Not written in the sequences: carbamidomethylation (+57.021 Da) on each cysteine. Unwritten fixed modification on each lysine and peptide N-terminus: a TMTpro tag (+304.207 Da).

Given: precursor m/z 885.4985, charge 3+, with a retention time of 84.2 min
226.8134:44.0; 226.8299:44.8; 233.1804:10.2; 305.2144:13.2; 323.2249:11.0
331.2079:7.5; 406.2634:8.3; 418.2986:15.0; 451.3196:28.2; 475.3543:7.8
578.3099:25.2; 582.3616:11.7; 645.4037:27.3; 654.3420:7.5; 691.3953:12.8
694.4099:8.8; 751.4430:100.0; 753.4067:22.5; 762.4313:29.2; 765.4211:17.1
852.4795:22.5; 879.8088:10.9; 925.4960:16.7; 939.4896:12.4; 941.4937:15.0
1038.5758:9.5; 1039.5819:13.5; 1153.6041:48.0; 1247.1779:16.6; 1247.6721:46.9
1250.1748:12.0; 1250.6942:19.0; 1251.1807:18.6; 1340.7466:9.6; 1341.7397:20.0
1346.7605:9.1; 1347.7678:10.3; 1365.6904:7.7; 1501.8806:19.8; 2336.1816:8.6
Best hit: TGDLAYIDPDKNLWIVGR - 0.99
Modifications: only the fixed ones; Elemental formula: C109[13C]14H194N26[15N]4O34; Calculated mass: 2653.4725 Da; Share of listed intensity explained: 42%; Taxon: Bdellovibrio bacteriovorus; Precursor neutral mass: 2653.474 Da
Labelled peaks:
226.8134:44.0 [unknown]; 226.8299:44.8 [unknown]; 233.1804:10.2 [unknown]; 305.2144:13.2 [whole tag]; 323.2249:11.0 [unknown]
331.2079:7.5 [y3]; 406.2634:8.3 [b1]; 418.2986:15.0 [unknown]; 451.3196:28.2 [unknown]; 475.3543:7.8 [unknown]
578.3099:25.2 [b3]; 582.3616:11.7 [unknown]; 645.4037:27.3 [y8^2+]; 654.3420:7.5 [unknown]; 691.3953:12.8 [b4]
694.4099:8.8 [y9-NH3^2+]; 751.4430:100.0 [y10^2+]; 753.4067:22.5 [unknown]; 762.4313:29.2 [b5]; 765.4211:17.1 [unknown]
852.4795:22.5 [unknown]; 879.8088:10.9 [unknown]; 925.4960:16.7 [b6]; 939.4896:12.4 [unknown]; 941.4937:15.0 [unknown]
1038.5758:9.5 [b7]; 1039.5819:13.5 [unknown]; 1153.6041:48.0 [b8]; 1247.1779:16.6 [unknown]; 1247.6721:46.9 [unknown]
1250.1748:12.0 [unknown]; 1250.6942:19.0 [unknown]; 1251.1807:18.6 [unknown]; 1340.7466:9.6 [unknown]; 1341.7397:20.0 [unknown]
1346.7605:9.1 [unknown]; 1347.7678:10.3 [unknown]; 1365.6904:7.7 [b10]; 1501.8806:19.8 [y10]; 2336.1816:8.6 [unknown]
Further peaks fit a co-eluting peptide: ADYVVFNGSVGSLVGDNAMK, charge 3, m/z 884.47; its peaks: y1 451.32, y2 582.36, b3 654.34, b4 753.41, b5 852.48, y6 939.49

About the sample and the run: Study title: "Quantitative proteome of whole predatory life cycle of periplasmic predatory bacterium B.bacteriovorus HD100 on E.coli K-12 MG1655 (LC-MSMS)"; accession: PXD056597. The sample was sourced from Bdellovibrio bacteriovorus HD100. The sample: strain: HD100 and K-12 MG1655; material: cell pellet; genotype: wild type; medium: Ca/HEPES buffer. Enzyme used for proteolysis: trypsin. These spectra were measured on Orbitrap Fusion Lumos.